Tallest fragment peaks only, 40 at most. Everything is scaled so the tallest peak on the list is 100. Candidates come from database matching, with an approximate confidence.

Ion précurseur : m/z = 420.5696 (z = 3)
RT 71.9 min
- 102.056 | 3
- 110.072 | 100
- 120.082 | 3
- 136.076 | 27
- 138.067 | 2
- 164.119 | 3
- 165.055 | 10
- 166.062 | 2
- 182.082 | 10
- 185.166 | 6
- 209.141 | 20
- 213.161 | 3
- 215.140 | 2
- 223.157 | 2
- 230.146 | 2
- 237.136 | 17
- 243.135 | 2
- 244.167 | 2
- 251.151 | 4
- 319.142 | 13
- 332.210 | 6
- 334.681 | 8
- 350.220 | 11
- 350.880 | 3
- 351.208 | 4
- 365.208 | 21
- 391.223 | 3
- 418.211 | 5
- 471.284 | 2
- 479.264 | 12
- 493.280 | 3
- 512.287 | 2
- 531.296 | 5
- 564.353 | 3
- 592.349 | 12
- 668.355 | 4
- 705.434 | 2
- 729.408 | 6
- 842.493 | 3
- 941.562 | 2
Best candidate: HVIEIHIVHY
Conf.: 99%
Could also be: nothing close
Error: +3.7 ppm; Share of listed intensity explained: 90%; Bond coverage: 8 of 9; Source protein: Carbonic anhydrase 6 (CA6, P23280); Position in protein: 133-142; Stretches of unproven order: H1-V2
Ions assigned: 102.056 [immonium E], 110.072 [immonium H], 136.076 [immonium Y], 182.082 [y1], 185.166 [internal-VI-CO], 209.141 [a2], 213.161 [internal-VI], 215.140 [internal-IE-CO], 223.157 [internal-IH-CO], 237.136 [b2], 243.135 [internal-IE], 251.151 [internal-IH], 319.142 [y2], 332.210 [b3-H2O], 334.681 [y5++], 350.220 [b3], 365.208 [b6++], 391.223 [y6++], 418.211 [y3], 471.284 [b8++], 479.264 [b4], 493.280 [internal-IEIH], 512.287 [y8++], 531.296 [y4], 564.353 [a5], 592.349 [b5], 668.355 [y5], 729.408 [b6], 842.493 [b7], 941.562 [b8]

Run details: Source species: Homo sapiens. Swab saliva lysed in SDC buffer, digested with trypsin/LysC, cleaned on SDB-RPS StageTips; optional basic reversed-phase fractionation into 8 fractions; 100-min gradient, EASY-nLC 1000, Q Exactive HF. Recorded for this sample: material: saliva; clinical group: healthy. Fragmentation was carried out by HCD.